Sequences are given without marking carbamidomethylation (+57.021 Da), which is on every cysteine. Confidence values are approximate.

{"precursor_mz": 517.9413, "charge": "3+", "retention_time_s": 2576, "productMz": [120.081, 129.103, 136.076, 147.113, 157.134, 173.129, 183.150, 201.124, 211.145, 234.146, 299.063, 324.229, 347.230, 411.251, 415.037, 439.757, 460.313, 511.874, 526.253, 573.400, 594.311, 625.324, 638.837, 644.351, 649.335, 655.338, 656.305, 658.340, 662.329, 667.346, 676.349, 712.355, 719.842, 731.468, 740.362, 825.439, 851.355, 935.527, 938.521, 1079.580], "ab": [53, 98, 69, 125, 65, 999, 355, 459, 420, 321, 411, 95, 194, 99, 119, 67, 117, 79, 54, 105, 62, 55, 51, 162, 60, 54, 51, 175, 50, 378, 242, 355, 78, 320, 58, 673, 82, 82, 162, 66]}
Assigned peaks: 147.113 = y1; 234.146 = y2; 347.230 = y3; 460.313 = y4; 573.400 = y5; 731.468 = y7; 439.757 = y8^2; 935.527 = y9; 1079.580 = y11; 676.349 = y15^2; 201.124 = b2; 129.103 = y1-H2O; 638.837 = y14-H2O^2; 644.351 = y15-CH4SO^2; 667.346 = y15-H2O^2; 656.305 = b9-H2O; 173.129 = a2
Rank 1: SLGGGTGSGM(ox)GTLLLSK
Reliability: low
Also possible: SLGGGTGSGM(ox)GTLLISK [low]

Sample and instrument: Taxon: Homo sapiens. These are HCD spectra.